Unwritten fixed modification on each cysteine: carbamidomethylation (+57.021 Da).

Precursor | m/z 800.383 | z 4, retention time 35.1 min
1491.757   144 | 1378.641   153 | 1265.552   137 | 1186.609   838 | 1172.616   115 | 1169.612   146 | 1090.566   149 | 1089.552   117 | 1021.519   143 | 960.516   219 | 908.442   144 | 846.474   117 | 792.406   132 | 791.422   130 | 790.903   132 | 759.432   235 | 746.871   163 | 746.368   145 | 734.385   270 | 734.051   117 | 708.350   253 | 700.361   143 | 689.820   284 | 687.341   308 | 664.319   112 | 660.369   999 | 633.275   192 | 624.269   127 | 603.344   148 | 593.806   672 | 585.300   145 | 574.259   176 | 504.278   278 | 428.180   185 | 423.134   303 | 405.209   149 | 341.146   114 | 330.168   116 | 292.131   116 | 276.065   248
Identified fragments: y3 = 405.209, y4 = 504.278, y5 = 603.344, y6 = 660.369, y7 = 759.432, y8 = 846.474, y9 = 960.516, y10 = 1089.552, y11 = 1186.609, y11 2+ = 593.806, b11 = 1265.552, b11 2+ = 633.275, b12 = 1378.641, b12 2+ = 689.820, b13 2+ = 746.368, y11-NH3 2+ = 585.300, b11-H2O 2+ = 624.269, a3 = 330.168, internal-CD = 276.065, internal-PEN = 341.146, internal-FCD = 423.134, internal-PENS = 428.180, b13 2+ M+1 = 746.871
ID: EIDGQVHEPMELLFCDVPENSVGVVTER [0.90]
Molecular formula: C137H216N36O48S2
Monoisotopic mass: 3197.5009 Da
Backbone bonds with an ion: 12 of 27
From protein: Large ribosomal subunit assembly factor BipA (typA, Q1D6Z7)
Location: 393-420
Species: Myxococcus xanthus
Order taken from the database: E1-E11, F14-V17, T26-R28

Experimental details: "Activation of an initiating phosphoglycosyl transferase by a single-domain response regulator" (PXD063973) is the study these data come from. Taxon: Myxococcus xanthus DK 1622. Recorded for this sample: strain: DK1622 background; material: cells. Digestion enzyme: trypsin. Data were collected with HCD fragmentation on Orbitrap Exploris 480.